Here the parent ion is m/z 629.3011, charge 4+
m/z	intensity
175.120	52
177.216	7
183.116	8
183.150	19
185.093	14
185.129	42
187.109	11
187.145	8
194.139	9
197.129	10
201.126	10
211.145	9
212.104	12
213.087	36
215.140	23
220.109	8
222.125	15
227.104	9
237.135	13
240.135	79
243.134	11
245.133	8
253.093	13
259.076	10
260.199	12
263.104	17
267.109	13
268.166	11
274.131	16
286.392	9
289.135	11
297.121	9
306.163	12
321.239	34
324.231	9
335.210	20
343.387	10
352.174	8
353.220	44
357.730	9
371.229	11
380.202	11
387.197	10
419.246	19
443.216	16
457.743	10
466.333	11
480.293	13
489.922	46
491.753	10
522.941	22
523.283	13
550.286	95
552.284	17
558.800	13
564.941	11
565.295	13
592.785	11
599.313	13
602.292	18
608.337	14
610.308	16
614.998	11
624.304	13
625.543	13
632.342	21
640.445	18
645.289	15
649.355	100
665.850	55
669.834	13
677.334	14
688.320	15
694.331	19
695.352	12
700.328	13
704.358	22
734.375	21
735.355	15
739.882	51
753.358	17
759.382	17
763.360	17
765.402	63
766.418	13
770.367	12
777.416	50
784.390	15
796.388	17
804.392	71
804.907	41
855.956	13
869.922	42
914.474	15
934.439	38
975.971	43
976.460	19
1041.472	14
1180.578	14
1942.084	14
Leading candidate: EKLEM(+15.99)EMEAARHEHQVMLMR
Assignment confidence: confident
Elemental formula: C103H172N32O33S4 | Calculated mass: 2513.1647 Da | Precursor mass error: +4.2 ppm | Matched intensity: 33% | Bonds covered: 13 of 19 | From protein: Non-POU domain-containing octamer-binding protein (NONO, Q15233) | Taxon: Homo sapiens
Annotated peaks:
175.12 y(1)
306.16 y(2)
419.25 y(3)
550.29 y(4)
649.36 y(5)
777.42 y(6)
914.47 y(7)
457.74 y(7)++
1180.58 y(9)
704.36 y(11)++
739.88 y(12)++
869.92 y(14)++
934.44 y(15)++
371.23 b(3)
289.14 y(2)-NH3
695.35 y(11)-H2O++
240.14 b(2)-H2O
353.22 b(3)-H2O

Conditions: Derived from Homo sapiens. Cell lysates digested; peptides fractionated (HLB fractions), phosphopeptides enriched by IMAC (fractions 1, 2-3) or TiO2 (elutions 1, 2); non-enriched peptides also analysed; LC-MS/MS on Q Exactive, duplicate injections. The sample: material: cultured colon cancer cells; method: Q Exactive LC-MS/MS. The sample was digested using trypsin. The method of fragmentation was HCD.